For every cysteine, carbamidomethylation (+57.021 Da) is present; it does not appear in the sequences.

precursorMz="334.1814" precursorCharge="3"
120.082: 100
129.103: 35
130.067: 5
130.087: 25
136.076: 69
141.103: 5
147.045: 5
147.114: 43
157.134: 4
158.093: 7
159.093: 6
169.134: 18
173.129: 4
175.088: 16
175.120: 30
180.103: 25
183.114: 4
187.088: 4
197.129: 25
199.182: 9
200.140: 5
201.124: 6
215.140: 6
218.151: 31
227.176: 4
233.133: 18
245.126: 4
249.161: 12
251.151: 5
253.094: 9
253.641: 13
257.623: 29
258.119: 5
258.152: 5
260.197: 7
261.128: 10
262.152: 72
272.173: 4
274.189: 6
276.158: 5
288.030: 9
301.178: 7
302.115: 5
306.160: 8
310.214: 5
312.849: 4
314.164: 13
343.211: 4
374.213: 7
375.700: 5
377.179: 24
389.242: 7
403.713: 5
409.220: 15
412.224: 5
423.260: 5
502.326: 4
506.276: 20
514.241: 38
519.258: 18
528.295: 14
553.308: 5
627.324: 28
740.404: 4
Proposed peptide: LM[Oxidation]LLHDSR
Confidence in the match: 99%
Chemical formula: C42H73N13O13S; Calculated mass: 999.5172 Da; Explained intensity: 33%; Bonds covered: 6 of 7; Neutral mass: 999.522 Da
Fragment matches:
120.082: 100 "unknown"
129.103: 35 "unknown"
130.067: 5 "unknown"
130.087: 25 "unknown"
136.076: 69 "unknown"
141.103: 5 "unknown"
147.045: 5 "unknown"
147.114: 43 "unknown"
157.134: 4 "unknown"
158.093: 7 "y1-NH3"
159.093: 6 "unknown"
169.134: 18 "unknown"
173.129: 4 "unknown"
175.088: 16 "unknown"
175.120: 30 "y1"
180.103: 25 "unknown"
183.114: 4 "unknown"
187.088: 4 "unknown"
197.129: 25 "b2-CH4SO"
199.182: 9 "unknown"
200.140: 5 "unknown"
201.124: 6 "unknown"
215.140: 6 "unknown"
218.151: 31 "unknown"
227.176: 4 "unknown"
233.133: 18 "a2"
245.126: 4 "y2-NH3"
249.161: 12 "unknown"
251.151: 5 "unknown"
253.094: 9 "unknown"
253.641: 13 "unknown"
257.623: 29 "y4++"
258.119: 5 "unknown"
258.152: 5 "unknown"
260.197: 7 "unknown"
261.128: 10 "b2"
262.152: 72 "y2"
272.173: 4 "unknown"
274.189: 6 "unknown"
276.158: 5 "unknown"
288.030: 9 "unknown"
301.178: 7 "unknown"
302.115: 5 "unknown"
306.160: 8 "unknown"
310.214: 5 "b3-CH4SO"
312.849: 4 "p-CH4SO+++"
314.164: 13 "y5++"
343.211: 4 "unknown"
374.213: 7 "b3"
375.700: 5 "unknown"
377.179: 24 "y3"
389.242: 7 "unknown"
403.713: 5 "unknown"
409.220: 15 "unknown"
412.224: 5 "unknown"
423.260: 5 "unknown"
502.326: 4 "unknown"
506.276: 20 "unknown"
514.241: 38 "y4"
519.258: 18 "unknown"
528.295: 14 "unknown"
553.308: 5 "unknown"
627.324: 28 "y5"
740.404: 4 "y6"

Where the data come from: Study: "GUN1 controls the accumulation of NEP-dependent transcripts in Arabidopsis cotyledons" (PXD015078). Sample from Arabidopsis thaliana. The peptides result from digestion with trypsin. Tandem mass spectra were obtained on Q Exactive.